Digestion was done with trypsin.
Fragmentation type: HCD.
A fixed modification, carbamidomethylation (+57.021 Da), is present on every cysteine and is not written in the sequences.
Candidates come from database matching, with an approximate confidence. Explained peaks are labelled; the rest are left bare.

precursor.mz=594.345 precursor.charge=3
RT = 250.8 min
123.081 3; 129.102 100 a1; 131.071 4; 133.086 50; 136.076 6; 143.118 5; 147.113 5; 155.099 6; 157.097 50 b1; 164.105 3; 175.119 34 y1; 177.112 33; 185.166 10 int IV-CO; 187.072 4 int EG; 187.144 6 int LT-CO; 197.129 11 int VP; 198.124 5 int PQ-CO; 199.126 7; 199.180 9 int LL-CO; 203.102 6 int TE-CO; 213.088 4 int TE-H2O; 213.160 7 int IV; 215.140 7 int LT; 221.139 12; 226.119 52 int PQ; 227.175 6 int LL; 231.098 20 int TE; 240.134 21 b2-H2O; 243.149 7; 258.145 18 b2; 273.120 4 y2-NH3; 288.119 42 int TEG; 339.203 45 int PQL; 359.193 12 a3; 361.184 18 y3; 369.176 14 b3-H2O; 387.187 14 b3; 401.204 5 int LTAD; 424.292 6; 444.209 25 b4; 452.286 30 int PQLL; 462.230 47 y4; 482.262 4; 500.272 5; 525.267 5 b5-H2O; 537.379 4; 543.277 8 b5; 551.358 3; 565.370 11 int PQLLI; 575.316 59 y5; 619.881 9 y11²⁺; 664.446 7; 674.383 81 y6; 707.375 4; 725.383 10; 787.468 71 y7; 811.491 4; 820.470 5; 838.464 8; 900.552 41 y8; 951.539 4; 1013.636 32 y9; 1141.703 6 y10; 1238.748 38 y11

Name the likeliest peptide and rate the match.
[+43.0058]-ITEGVPQLLIVLTADR
Assignment confidence: confident
Alternatives: n/a